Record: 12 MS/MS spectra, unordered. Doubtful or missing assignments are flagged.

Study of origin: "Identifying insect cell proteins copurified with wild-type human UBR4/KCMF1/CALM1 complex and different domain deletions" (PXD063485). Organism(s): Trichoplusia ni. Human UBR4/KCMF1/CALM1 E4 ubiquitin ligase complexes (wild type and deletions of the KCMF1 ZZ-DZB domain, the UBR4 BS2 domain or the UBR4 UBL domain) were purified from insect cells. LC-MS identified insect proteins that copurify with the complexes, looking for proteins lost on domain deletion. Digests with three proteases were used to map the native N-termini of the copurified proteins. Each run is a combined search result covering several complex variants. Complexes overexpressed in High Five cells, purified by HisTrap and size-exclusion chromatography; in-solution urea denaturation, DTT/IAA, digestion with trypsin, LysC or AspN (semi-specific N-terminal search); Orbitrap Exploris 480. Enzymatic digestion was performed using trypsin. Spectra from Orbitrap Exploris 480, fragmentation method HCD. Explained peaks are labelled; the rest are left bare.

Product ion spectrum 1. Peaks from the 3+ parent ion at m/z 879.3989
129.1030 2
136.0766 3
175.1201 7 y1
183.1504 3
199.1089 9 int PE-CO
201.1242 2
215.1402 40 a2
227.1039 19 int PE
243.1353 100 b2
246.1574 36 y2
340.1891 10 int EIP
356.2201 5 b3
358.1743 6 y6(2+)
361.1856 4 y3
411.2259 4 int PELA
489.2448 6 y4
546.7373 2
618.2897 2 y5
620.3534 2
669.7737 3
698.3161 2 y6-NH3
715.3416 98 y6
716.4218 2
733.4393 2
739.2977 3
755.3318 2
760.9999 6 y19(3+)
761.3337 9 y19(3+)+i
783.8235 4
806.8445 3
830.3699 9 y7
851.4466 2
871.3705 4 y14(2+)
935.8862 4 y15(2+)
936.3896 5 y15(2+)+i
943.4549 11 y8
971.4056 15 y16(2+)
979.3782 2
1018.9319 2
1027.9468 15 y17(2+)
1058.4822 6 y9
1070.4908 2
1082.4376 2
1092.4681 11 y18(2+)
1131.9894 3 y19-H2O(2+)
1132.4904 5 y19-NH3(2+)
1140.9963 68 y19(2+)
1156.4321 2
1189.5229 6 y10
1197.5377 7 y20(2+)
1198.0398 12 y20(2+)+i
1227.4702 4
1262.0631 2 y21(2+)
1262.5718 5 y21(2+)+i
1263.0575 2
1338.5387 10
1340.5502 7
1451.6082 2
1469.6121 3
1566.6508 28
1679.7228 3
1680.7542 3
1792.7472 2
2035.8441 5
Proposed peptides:
  IEIPELAEEC(+57.02)QLMDLDPEQDAR plus a sodium ion in place of a proton (+21.982 Da), site not determined (probable, 90%)
From protein: DnaJ homolog subfamily A member 1 (LOC113500490, A0A7E5W8U8)
Measured neutral mass: 2635.175 Da

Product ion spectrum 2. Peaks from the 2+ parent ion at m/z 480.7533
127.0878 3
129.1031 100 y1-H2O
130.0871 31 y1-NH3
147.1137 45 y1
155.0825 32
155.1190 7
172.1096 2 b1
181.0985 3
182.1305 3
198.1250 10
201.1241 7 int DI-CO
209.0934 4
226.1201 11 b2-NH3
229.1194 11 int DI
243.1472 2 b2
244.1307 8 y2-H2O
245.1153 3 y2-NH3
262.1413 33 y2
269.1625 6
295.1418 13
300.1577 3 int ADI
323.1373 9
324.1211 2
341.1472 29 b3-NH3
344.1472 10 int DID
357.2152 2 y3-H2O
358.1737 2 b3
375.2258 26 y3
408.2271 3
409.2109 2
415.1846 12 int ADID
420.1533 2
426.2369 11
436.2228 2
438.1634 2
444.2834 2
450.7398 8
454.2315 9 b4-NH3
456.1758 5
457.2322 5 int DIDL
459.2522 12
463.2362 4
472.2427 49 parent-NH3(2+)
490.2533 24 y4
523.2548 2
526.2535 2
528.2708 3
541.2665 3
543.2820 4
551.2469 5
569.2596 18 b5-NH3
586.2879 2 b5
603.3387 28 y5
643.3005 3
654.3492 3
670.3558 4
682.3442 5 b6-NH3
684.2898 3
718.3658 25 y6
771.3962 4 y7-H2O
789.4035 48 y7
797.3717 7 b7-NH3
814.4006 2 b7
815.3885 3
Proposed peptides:
  (+43.01)-KADIDLDK (probable, 90%)
Mods: carbamylation on the N-terminus
Formula: C40H69N11O16
Monoisotopic mass: 959.4924 Da
From protein: Small ribosomal subunit protein uS13 (LOC113493481, A0A2H4WW82)
Measured neutral mass: 959.492 Da

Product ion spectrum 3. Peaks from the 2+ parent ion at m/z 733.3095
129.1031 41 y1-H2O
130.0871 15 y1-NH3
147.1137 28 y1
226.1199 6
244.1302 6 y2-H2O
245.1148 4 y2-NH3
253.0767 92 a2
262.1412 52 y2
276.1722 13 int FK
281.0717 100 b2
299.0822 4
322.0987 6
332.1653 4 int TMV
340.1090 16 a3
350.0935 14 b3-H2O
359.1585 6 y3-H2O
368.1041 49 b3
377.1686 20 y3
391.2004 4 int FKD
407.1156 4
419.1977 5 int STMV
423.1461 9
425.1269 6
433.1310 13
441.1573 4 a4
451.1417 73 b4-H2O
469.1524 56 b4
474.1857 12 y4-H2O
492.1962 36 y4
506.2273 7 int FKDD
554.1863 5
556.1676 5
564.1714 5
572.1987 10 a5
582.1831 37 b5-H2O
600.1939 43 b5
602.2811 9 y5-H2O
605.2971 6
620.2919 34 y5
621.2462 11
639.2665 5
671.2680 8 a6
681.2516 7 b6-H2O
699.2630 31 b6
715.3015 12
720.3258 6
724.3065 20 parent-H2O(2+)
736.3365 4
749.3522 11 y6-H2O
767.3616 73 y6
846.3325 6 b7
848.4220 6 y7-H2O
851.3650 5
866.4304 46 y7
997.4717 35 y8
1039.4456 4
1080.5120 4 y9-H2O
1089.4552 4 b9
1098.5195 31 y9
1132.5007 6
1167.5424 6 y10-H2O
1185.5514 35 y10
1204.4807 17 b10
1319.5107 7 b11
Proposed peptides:
  C(+39.99)HSTMVFKDDDK (likely, 75%)
Measured neutral mass: 1464.604 Da

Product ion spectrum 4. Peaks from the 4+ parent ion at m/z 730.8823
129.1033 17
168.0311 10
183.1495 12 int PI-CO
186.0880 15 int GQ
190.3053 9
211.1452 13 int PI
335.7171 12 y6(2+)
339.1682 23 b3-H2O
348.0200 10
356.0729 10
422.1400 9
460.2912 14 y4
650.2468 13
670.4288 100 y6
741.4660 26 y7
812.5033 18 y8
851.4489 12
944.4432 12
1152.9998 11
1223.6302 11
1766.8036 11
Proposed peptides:
  EVQQVAPTNTSKDEPIAN(+0.98)GQAAPIVVSR (possible, 40%)
  EVQQVAPTN(+0.98)TSKDEPIANGQAAPIVVSR (unlikely, 10%)
Measured neutral mass: 2919.500 Da

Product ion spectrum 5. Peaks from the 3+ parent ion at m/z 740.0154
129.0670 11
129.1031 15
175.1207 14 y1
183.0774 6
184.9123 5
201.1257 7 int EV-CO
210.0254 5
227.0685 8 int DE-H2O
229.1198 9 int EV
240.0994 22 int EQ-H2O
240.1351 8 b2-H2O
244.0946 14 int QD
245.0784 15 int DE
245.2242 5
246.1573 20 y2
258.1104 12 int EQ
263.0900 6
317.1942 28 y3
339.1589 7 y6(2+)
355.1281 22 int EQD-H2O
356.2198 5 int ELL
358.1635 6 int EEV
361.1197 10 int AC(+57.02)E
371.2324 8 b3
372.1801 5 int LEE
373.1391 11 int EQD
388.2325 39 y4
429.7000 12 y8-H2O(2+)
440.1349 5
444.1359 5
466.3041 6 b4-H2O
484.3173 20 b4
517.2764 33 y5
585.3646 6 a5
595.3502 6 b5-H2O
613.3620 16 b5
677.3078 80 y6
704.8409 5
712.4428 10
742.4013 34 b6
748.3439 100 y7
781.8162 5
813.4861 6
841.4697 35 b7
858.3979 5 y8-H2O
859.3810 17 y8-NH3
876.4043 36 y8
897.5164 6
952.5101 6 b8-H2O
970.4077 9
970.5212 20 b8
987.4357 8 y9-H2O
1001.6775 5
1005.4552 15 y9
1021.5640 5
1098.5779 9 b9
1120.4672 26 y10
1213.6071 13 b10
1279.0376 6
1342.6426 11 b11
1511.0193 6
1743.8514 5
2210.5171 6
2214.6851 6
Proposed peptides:
  KELLEEVEQDEQAC(+57.02)EAAAR (confident, 99%)
Mods: carbamidomethylation on C14
Formula: C90H148N26O37S
Monoisotopic mass: 2217.0219 Da
Measured neutral mass: 2217.024 Da

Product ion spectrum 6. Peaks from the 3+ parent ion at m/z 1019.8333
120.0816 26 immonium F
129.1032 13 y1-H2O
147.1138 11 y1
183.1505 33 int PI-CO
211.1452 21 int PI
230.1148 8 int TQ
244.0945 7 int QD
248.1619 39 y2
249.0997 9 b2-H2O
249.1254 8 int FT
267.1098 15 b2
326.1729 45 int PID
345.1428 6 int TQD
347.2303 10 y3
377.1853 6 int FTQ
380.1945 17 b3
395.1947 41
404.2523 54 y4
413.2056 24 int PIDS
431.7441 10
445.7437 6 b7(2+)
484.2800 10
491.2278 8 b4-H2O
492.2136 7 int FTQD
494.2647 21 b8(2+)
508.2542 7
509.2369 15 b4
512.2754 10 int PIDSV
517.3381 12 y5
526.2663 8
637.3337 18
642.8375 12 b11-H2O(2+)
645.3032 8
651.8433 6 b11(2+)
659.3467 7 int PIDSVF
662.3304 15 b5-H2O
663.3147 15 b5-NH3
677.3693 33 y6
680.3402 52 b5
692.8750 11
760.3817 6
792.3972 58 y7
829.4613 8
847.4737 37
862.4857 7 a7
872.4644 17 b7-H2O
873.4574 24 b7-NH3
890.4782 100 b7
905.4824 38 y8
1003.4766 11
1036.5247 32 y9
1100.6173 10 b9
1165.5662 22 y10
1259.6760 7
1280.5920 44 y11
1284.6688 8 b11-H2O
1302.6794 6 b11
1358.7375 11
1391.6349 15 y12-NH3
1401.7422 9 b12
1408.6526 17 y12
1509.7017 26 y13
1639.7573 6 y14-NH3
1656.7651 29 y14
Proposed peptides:
  EHLEK(+43.01)PIPIDSVFTQDEMIDC(+57.02)IGVTK (probable, 90%)
Mods: carbamylation on K5 and carbamidomethylation on C21
Formula: C133H213N33O45S2
Monoisotopic mass: 3056.4835 Da
From protein: 60S ribosomal protein L3 (LOC113506956, A0A7E5WYP5)
Measured neutral mass: 3056.478 Da

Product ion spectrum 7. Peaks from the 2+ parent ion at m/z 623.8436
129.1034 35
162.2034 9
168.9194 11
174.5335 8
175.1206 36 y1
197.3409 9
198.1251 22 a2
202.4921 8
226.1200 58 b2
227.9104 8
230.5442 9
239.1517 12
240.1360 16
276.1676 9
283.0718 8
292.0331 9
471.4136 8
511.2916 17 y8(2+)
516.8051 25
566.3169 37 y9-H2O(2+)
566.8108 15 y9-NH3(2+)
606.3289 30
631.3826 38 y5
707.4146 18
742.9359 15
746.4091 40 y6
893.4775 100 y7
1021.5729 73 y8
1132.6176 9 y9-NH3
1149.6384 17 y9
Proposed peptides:
  PQKFDTLLER (confident, 99%)
Mods: none
Formula: C56H91N15O17
Monoisotopic mass: 1245.6717 Da
From protein: Eukaryotic translation initiation factor 4 gamma 3 isoform X1 (LOC113495640, A0A7E5VPR5)
Measured neutral mass: 1245.673 Da

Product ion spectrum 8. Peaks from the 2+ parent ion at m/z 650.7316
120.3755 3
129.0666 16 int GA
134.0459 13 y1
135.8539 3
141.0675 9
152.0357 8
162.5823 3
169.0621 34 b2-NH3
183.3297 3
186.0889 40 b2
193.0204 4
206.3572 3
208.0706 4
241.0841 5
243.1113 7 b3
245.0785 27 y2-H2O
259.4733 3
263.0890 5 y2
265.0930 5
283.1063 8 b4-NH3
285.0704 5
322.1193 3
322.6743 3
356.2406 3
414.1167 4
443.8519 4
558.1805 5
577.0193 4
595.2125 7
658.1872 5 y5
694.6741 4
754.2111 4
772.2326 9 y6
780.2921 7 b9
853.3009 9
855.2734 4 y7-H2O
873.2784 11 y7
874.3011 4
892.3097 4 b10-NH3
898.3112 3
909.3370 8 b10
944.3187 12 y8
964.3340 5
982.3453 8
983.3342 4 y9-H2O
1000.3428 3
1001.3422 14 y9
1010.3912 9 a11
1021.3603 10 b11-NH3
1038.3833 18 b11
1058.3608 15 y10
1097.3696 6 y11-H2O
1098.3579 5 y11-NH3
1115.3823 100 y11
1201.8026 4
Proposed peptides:
  GQGGGATNDEEED with a sodium ion in place of a proton (+21.982 Da) (unlocalised) (probable, 90%)
From protein: Small ribosomal subunit protein uS4 (LOC113502023, A0A7E5WFJ6)
Measured neutral mass: 1299.449 Da

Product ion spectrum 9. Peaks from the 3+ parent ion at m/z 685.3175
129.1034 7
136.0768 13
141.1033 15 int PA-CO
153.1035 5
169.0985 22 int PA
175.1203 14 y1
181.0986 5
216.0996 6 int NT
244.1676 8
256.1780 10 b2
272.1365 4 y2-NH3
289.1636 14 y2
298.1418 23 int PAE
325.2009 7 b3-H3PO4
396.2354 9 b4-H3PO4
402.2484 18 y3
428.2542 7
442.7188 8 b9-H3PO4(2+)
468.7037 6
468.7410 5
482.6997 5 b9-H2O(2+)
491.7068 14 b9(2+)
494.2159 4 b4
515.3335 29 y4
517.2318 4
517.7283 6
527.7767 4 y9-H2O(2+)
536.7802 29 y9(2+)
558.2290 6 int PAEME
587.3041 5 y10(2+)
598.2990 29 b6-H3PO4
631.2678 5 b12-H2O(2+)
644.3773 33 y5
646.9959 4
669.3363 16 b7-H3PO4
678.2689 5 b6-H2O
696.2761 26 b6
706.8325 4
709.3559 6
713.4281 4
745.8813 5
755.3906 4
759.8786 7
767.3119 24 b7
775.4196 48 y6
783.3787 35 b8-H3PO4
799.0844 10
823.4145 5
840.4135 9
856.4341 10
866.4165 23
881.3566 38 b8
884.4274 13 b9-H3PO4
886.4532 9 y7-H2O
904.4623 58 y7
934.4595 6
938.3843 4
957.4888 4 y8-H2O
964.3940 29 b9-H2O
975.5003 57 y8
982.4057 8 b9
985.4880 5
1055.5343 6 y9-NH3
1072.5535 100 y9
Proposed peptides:
  RVS(+79.97)ASDANTPAEMELLNR (probable, 90%)
Mods: phosphorylation on S3
Formula: C80H137N26O33PS
Monoisotopic mass: 2052.9300 Da
Measured neutral mass: 2052.931 Da

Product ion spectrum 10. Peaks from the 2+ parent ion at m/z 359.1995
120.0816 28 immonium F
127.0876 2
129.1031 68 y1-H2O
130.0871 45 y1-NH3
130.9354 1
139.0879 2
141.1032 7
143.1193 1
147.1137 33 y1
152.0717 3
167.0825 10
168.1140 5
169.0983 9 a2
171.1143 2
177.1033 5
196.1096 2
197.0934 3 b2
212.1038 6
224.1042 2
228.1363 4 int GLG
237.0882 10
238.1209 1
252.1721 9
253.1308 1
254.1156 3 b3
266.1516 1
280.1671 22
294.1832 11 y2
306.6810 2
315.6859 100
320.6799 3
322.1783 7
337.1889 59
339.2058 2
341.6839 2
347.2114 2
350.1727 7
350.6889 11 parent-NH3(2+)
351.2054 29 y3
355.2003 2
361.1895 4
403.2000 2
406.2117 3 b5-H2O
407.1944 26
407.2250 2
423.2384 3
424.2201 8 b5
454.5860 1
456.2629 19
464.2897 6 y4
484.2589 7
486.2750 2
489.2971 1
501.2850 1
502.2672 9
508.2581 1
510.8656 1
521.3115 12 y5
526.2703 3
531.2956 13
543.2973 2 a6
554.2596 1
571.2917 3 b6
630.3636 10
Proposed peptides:
  D(-18.01)VGLGFK (probable, 90%)
Mods: dehydration on D1
Formula: C34H52N8O9
Monoisotopic mass: 716.3857 Da
From protein: Small ribosomal subunit protein uS17 (LOC113499276, A0A7E5W4F0)
Measured neutral mass: 716.384 Da

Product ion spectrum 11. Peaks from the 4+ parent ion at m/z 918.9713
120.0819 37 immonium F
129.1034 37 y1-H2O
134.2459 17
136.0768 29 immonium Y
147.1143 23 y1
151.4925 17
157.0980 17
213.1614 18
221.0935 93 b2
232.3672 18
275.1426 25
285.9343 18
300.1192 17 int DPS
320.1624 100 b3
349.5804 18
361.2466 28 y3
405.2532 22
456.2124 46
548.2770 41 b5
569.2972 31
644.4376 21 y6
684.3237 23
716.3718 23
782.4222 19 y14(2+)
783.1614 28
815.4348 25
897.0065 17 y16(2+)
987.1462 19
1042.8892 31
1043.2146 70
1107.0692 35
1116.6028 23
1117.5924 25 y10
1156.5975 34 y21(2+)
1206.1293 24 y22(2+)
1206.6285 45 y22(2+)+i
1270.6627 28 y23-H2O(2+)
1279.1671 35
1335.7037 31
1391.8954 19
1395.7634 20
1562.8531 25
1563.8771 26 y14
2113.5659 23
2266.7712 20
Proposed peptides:
  YGVIDPSNGVIFVTDTSDTKPVHIDENN(+0.98)GLITIK (likely, 75%)
  YGVIDPSNGVIFVTDTSDTKPVHIDEN(+0.98)NGLITIK (unlikely, 10%)
Localization is not certain.
From protein: Protein 4.1 homolog isoform X1 (LOC113494423, A0A7E5VJS5)
Measured neutral mass: 3671.856 Da

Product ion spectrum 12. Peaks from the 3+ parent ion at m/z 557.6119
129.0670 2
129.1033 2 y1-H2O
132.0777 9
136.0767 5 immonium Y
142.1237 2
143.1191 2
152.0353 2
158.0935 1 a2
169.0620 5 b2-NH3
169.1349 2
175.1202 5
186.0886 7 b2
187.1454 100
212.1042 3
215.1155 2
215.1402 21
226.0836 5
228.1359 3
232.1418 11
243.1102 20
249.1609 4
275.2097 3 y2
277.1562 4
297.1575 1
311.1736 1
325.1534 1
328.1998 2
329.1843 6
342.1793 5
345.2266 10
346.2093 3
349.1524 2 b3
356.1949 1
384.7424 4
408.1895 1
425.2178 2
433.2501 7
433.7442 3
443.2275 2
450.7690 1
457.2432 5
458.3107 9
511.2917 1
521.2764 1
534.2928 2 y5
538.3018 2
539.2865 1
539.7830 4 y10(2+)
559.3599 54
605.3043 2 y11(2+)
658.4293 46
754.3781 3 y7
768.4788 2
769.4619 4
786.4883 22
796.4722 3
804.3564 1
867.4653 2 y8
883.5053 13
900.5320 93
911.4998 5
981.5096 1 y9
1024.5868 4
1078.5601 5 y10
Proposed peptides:
  GQYLMPNIGYGSN(+0.98)KK (probable, 85%)
Mods: deamidation on N13
Formula: C74H115N19O23S
Monoisotopic mass: 1669.8134 Da
From protein: 60S ribosomal protein L32 (LOC113505587, A0A7E5WVI9)
Measured neutral mass: 1669.814 Da